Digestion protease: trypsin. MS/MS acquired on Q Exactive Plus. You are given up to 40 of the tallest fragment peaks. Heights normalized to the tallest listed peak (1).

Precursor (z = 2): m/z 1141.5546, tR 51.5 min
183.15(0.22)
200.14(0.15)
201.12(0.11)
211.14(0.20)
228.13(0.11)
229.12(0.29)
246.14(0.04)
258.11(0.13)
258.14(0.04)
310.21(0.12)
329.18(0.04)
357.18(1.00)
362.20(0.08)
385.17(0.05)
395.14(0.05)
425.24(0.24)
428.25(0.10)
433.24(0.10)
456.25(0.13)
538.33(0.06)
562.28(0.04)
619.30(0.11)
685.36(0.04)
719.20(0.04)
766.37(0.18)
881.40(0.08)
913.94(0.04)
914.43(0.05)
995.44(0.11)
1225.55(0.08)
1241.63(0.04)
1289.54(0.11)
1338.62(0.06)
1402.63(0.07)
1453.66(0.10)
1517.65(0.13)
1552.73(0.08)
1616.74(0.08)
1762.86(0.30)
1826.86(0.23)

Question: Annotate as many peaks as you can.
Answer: y(3) 362.20; y(4) 433.24; y(5) 562.28; y(6) 619.30; y(7) 766.37; y(8) 881.40; y(9) 995.44; y(11) 1289.54; y(12) 1402.63; y(13) 1517.65; y(14) 1616.74; y(16) 1826.86; y(16)²⁺ 913.94; b(2) 229.12; b(3) 357.18; b(4) 456.25; y(2)-NH3 258.14; y(11)-CH4SO 1225.55; y(13)-CH4SO 1453.66; y(14)-CH4SO 1552.73; y(16)-CH4SO 1762.86; a(2) 201.12; a(3) 329.18; a(4) 428.25; internal PI-CO 183.15; internal QV-CO 200.14; internal PI 211.14; internal QV 228.13; internal EQ 258.11; internal VPI 310.21; internal PIVD 425.24; internal PIVDI 538.33; internal PIVDIM[+15.9949] 685.36; y(16)²⁺ 13C 914.43

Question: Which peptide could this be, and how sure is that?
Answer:
#1 VEQVPIVDIM[+15.9949]FNDFGEASQK, almost certain